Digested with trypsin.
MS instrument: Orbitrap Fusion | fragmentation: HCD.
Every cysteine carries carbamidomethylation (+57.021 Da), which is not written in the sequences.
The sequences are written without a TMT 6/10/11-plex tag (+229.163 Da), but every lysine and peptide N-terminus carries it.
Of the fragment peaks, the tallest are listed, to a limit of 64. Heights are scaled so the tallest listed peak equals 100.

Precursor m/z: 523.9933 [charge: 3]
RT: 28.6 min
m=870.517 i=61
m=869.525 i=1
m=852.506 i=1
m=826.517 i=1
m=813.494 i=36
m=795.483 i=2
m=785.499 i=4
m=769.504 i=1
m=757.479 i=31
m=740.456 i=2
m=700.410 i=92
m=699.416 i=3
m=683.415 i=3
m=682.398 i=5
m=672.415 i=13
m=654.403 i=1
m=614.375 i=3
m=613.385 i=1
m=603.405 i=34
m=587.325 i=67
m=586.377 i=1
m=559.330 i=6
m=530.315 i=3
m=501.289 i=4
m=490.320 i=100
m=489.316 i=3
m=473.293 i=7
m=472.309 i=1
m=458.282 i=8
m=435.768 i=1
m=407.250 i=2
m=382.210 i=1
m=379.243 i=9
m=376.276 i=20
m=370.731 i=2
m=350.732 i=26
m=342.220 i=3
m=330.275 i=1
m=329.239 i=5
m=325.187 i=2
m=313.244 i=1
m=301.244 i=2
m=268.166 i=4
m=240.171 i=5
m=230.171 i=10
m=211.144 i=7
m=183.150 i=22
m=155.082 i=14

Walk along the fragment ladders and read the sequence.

Neutral precursor mass: 1568.958 Da, from m/z 523.9933 at charge 3+.

y series from the C-terminal end, starting value H2O + H+ (19.018):
y1 376.276: +357.258 = K(+229.16)
y2 490.320: +114.044 = N
y3 603.405: +113.085 = L/I
y5 757.479: +154.074 = possibly G + P (order not shown)
Mass difference, last y ion to MH+: 812.49 = an open gap

b series, read from the N-terminus, starting from a proton (1.007):
b1 329.239: +328.232 = V with the terminal +229.16
b2 458.282: +129.043 = E
b3 587.325: +129.043 = E
b4 700.410: +113.085 = L/I
b5 813.494: +113.084 = L/I
b6 870.517: +57.023 = G

Across the two ladders, b 870.517 to the complement of y 603.405: 97.05 = P

Spectrum assigned to VEEILGPINK (calc. 1568.954 Da). These steps cannot tell L from I.

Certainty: near certain, 99%
Peak identities: 155.08 is int(GP) | 183.15 is int(PI-CO) | 211.14 is int(PI) | 230.17 is cleaved tag | 268.17 is int(LGP) | 301.24 is a1 | 325.19 is int(PIN) | 329.24 is b1 | 342.22 is y4-NH3^2+ | 350.73 is y4^2+ | 370.73 is y5-NH3^2+ | 376.28 is y1 | 379.24 is y5^2+ | 382.21 is int(GPIN) | 458.28 is b2 | 472.31 is y2-H2O | 473.29 is y2-NH3 | 490.32 is y2 | 559.33 is a3 | 586.38 is y3-NH3 | 587.33 is b3 | 603.41 is y3 | 672.42 is a4 | 682.40 is b4-H2O | 700.41 is b4 | 740.46 is y5-NH3 | 757.48 is y5 | 785.50 is a5 | 795.48 is b5-H2O | 813.49 is b5 | 852.51 is b6-H2O | 870.52 is b6